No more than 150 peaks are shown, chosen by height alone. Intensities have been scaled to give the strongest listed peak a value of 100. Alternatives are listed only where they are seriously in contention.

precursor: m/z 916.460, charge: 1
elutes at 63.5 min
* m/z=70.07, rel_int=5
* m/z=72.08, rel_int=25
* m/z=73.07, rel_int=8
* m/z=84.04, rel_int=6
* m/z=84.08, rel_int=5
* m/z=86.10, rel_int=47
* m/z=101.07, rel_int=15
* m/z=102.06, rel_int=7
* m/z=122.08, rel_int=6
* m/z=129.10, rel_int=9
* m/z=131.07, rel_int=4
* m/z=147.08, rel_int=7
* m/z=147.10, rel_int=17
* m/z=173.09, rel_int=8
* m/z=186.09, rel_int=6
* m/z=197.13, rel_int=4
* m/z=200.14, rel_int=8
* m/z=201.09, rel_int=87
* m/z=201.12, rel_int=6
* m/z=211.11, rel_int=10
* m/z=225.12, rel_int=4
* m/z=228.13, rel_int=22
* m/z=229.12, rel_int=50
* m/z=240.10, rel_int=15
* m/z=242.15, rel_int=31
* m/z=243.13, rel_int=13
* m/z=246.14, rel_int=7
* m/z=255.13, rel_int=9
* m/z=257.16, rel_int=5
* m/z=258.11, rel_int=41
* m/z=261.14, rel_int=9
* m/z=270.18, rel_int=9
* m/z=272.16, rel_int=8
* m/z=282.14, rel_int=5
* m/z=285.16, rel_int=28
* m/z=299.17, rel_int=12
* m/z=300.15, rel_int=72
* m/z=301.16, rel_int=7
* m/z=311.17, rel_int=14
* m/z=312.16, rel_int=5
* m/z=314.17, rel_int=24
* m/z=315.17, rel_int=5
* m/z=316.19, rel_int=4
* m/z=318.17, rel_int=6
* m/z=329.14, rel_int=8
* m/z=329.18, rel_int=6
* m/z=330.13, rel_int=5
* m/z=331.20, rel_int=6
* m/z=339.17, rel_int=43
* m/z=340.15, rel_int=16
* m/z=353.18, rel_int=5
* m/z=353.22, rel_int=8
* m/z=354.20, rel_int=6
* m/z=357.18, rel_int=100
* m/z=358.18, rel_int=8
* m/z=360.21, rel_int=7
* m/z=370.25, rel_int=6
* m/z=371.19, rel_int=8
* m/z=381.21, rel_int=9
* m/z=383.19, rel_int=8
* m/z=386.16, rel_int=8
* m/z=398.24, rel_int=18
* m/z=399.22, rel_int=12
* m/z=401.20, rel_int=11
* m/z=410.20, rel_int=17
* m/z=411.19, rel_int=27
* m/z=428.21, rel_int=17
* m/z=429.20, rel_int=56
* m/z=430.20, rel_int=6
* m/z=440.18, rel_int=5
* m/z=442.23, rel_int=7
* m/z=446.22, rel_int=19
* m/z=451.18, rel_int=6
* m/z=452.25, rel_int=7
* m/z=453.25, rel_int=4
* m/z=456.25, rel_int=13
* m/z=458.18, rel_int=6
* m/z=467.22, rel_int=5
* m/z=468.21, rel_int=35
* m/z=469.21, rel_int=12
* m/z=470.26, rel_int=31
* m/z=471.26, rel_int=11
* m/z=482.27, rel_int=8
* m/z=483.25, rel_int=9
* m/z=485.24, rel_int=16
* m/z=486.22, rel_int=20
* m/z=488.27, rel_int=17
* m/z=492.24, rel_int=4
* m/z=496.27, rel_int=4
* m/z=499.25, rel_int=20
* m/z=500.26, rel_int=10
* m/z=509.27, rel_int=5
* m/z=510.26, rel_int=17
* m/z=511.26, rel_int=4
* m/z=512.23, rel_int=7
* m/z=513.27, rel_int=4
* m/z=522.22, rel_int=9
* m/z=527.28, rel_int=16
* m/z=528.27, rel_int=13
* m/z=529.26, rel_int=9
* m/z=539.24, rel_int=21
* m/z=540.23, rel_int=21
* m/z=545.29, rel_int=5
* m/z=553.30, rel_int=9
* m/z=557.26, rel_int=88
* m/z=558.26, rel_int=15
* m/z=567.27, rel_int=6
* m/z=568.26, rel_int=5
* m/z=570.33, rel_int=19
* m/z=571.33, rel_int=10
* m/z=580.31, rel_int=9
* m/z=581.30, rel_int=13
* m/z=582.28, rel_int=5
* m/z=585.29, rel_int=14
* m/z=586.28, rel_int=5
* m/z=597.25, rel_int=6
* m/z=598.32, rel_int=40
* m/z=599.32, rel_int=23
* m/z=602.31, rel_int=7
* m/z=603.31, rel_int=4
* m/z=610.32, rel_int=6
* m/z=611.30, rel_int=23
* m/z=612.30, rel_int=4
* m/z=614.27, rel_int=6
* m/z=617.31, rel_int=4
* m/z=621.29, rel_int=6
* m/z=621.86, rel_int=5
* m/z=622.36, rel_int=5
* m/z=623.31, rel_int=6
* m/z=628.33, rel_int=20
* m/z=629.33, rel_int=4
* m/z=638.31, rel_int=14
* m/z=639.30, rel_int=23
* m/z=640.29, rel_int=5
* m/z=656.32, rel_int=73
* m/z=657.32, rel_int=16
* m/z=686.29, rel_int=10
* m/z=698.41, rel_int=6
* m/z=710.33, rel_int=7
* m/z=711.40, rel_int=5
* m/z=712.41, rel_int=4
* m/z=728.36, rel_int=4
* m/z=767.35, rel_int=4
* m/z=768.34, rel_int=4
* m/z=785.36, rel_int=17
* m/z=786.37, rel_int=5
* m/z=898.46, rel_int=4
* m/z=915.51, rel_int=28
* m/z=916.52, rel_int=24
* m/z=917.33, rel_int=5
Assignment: AEVEQVEL
Assignment confidence: very strong, 99%
Lower-ranked matches: nothing close
Intensity explained: 46%
Backbone bonds with an ion: 6 of 7
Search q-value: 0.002
Taxon: Homo sapiens
Observed mass: 915.453 Da
Order not fixed by the main ion series: A1-E2
Ion assignments: 261.14 y2 +EL | 360.21 y3 +V | 488.27 y4 +Q | 617.31 y5 +E | 201.09 b2 +AE | 300.15 b3 +V | 429.20 b4 +E | 557.26 b5 +Q | 656.32 b6 +V | 785.36 b7 +E | 243.13 y2-18 | 470.26 y4-18 | 411.19 b4-18 | 539.24 b5-18 | 540.23 b5-17 | 638.31 b6-18 | 639.30 b6-17 | 767.35 b7-18 | 768.34 b7-17 | 173.09 a2 | 272.16 a3 | 401.20 a4 | 529.26 a5 | 628.33 a6 | 339.17 int(VEQ-18) | 357.18 int(VEQ) | 486.22 int(EVEQ) | 72.08 V immonium | 84.04 E-18 immonium | 86.10 L/I immonium | 101.07 Q immonium | 102.06 E immonium | 301.16 b3 iso1 | 358.18 int(VEQ) iso1 | 430.20 b4 iso1 | 471.26 y4-18 iso1 | 558.26 b5 iso1 | 657.32 b6 iso1 | 786.37 b7 iso1
Likely co-fragmented peptide: AEIQGVIDA, 1+, precursor 915.48. Ions: 314.17 b3 | 318.17 y3 | 442.23 b4 | 499.25 b5 | 598.32 b6 | 602.31 y6 | 711.40 b7

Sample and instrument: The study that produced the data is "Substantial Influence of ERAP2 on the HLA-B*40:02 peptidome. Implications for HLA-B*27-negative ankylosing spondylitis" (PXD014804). The sample was taken from Homo sapiens. The study asks how the aminopeptidase ERAP2 shapes the peptide repertoire presented by HLA-B*40:02, an MHC class I allele linked to ankylosing spondylitis. HLA-B*40:02-bound peptides from wild-type and CRISPR ERAP2-knockout C1R-B*40:02 transfectant cells were compared by label-free quantitative LC-MS/MS, with three independent preparations per cell line. Experimental condition: strain: HMy2.C1R transfected with HLA-B*40:02; material: B lymphoblastoid cells; extract: HLA class I-bound peptides (W6/32 immunoaffinity, acid elution). Undigested sample; no protease applied. Which instrument and fragmentation? Q Exactive and HCD.